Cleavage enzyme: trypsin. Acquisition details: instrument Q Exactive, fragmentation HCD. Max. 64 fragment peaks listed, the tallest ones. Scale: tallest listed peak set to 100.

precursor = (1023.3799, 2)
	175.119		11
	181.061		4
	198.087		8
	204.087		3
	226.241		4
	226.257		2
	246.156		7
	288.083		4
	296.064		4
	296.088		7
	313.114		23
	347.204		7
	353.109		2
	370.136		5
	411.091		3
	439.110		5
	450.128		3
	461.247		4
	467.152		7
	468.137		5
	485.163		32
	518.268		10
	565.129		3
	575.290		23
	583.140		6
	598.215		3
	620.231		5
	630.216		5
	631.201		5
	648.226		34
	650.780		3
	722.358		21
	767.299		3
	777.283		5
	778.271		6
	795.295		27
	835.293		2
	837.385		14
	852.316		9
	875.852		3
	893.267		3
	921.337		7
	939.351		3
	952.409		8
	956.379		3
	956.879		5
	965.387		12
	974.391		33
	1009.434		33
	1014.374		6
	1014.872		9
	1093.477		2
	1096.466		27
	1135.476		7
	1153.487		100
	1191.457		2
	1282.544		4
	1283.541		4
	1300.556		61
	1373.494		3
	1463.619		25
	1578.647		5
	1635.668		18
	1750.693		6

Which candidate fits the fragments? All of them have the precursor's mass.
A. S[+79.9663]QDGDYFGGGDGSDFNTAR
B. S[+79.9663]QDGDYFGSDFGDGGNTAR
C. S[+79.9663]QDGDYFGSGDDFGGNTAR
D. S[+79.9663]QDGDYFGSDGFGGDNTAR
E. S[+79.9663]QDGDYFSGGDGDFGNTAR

Option C: S[+79.9663]QDGDYFGSGDDFGGNTAR.

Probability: 99%
Peak identities:
175.12	y1
246.16	y2
347.20	y3
461.25	y4
518.27	y5
575.29	y6
722.36	y7
837.39	y8
952.41	y9
1009.43	y10
1096.47	y11
1153.49	y12
1300.56	y13
650.78	y13++
1463.62	y14
1578.65	y15
1635.67	y16
1750.69	y17
875.85	y17++
296.06	b2
411.09	b3
583.14	b5
893.27	b7
1135.48	y12-H2O
1282.54	y13-H2O
1283.54	y13-NH3
198.09	b2-H3PO4
313.11	b3-H3PO4
370.14	b4-H3PO4
485.16	b5-H3PO4
565.13	b5-H2O
648.23	b6-H3PO4
795.30	b7-H3PO4
852.32	b8-H3PO4
939.35	b9-H3PO4
1373.49	b13-H3PO4
974.39	p-H3PO4++
1014.37	p-H2O++
1014.87	p-NH3++
288.08	int(DGD)